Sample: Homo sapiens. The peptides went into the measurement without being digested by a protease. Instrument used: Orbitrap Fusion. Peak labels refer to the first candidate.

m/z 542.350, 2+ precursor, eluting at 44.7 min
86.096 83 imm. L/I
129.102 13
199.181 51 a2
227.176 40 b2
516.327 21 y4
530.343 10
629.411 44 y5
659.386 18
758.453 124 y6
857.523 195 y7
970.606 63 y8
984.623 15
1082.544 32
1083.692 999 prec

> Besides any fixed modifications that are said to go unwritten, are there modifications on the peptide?
No modifications to list.

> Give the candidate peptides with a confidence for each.
ILVEINKRV
Probability correct: 0.99

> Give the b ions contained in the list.
b2.

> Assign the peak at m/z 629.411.
The annotation at m/z 629.411 is y5, which stands for the last 5 residues (INKRV), charge 1+.

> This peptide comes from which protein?
Plexin-B2 (PLXNB2, O15031), residues 432 to 440.